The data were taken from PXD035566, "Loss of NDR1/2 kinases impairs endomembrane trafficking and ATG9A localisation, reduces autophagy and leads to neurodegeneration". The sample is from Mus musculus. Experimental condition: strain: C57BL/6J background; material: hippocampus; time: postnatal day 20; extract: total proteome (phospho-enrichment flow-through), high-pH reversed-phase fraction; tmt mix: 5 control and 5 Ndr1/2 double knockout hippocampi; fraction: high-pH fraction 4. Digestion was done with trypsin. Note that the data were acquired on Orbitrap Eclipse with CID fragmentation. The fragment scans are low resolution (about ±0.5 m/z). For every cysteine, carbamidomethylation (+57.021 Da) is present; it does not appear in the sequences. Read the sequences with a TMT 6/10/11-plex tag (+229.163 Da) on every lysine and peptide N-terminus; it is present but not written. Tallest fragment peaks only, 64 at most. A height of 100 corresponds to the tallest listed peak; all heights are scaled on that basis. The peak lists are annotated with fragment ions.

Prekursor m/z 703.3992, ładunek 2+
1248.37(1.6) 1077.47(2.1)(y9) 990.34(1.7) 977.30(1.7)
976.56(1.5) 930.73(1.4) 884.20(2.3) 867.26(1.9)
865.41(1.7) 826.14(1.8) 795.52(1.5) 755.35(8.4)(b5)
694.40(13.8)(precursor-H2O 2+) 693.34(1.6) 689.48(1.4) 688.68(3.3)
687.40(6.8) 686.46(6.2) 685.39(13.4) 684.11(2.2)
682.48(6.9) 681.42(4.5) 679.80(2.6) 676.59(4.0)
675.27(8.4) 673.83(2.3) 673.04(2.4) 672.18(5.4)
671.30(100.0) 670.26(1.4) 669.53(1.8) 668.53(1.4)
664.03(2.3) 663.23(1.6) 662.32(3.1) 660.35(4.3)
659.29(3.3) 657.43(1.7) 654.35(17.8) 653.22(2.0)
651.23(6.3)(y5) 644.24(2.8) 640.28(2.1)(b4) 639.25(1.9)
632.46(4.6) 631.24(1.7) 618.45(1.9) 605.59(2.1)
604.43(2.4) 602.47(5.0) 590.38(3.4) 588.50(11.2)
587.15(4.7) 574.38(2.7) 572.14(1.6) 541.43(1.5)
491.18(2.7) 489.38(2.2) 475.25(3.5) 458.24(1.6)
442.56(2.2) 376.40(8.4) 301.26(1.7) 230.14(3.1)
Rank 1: VLVVDQ(+0.98)LSM(+15.99)R - uncertain